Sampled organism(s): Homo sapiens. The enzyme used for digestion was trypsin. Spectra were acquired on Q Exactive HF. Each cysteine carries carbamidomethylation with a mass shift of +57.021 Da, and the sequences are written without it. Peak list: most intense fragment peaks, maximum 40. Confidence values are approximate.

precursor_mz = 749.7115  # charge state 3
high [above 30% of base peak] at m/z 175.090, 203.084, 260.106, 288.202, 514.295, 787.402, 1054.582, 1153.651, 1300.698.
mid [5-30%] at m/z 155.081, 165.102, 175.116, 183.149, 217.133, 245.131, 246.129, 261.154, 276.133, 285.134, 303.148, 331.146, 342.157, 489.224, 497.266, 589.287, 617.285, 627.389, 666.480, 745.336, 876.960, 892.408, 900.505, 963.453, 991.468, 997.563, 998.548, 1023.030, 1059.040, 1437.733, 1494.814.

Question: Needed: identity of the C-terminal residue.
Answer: R (arginine).

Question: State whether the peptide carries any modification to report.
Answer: No modification to report.

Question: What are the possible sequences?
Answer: MAGAFQFGHFVGPICLPELR (high, 99%)

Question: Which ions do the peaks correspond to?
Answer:
y1+ 175.116
y2+ 288.202
y4+ 514.295
y5+ 627.389
y6+ 787.402
y7+ 900.505
y8+ 997.563
y9+ 1054.582
y10+ 1153.651
y11+ 1300.698
y13+ 1494.814
y18++ 1023.030
b2+ 203.084
b3+ 260.106
b4+ 331.146
y4-NH3+ 497.266
y15-NH3++ 876.960
b12-NH3++ 617.285
a2+ 175.090
a4+ 303.148
GP internal 155.081
HF internal 285.134
FGH internal 342.157
FGHF internal 489.224

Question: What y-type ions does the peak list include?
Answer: y1, y2, y4, y5, y6, y7, y8, y9, y10, y11, y13 and y18.